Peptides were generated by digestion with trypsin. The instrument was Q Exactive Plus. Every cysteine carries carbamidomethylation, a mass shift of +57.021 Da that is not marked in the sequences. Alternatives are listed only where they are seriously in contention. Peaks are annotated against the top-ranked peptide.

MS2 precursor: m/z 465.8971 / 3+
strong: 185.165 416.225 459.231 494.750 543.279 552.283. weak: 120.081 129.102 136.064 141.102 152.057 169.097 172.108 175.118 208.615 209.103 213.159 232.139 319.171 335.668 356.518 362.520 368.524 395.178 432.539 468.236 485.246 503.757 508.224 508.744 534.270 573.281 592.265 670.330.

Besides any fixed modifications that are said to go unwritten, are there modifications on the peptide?
Yes, modified as follows: phosphorylation on S8.

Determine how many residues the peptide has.
Peptide length = 12 residues.

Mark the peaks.
120.08  immonium F
141.10  int PA-CO
169.10  int PA
175.12  y1
185.17  a2
208.62  y4++
213.16  b2
232.14  y2
319.17  y3
395.18  y10+++
416.23  y4
459.23  y8-H3PO4++
485.25  y5-H3PO4
494.75  y9-H3PO4++
508.22  y8++
543.28  y10-H3PO4++
592.27  y10++

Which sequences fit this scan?
VLPAFRES(ph)PSGR (prob. 99%)